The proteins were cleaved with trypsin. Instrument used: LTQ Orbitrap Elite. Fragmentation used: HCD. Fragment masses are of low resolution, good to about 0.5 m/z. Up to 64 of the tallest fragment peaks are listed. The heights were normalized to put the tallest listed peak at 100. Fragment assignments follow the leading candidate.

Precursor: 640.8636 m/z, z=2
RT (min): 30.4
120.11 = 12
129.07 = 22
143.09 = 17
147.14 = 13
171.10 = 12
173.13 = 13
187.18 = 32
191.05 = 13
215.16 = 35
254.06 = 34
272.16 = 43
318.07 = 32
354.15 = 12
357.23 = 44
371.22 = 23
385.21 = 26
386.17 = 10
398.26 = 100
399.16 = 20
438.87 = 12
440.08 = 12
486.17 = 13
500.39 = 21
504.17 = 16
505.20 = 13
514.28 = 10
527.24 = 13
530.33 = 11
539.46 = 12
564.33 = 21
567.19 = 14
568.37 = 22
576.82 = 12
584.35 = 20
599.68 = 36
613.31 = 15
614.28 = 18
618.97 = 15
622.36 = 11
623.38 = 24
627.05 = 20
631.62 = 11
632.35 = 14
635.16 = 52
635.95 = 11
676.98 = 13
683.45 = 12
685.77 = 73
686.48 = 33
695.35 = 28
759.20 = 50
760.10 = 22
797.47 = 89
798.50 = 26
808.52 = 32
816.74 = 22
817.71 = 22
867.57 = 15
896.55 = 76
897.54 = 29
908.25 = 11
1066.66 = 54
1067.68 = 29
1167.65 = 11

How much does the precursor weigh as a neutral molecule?
1279.713 Da, which is the difference m/z − 1.00728 multiplied by 2.

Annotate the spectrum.
ion	m/z
y(1)-18	129.07
y(1)	147.14
a(2)	187.18
b(2)	215.16
b(3)	272.16
a(4)	357.23
b(4)	385.21
y(4)	398.26
y(4) 13C	399.16
y(6)	568.37
y(12)^2	584.35
y(7)	683.45
b(7)-18	695.35
y(8)	797.47
y(8) 13C	798.50
y(9)	896.55
y(9) 13C	897.54
y(11)	1066.66
y(11) 13C	1067.68
y(12)	1167.65

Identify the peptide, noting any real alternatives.
ITGLVNDGIPGPK [99%]

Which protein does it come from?
Peptidase M15B and M15C DD-carboxypeptidase VanY/endolysin (Ccel_1487, B8I214, Ruminiclostridium cellulolyticum), residues 159 to 171.

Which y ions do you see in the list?
y1, y4, y6, y7, y8, y9, y11 and y12.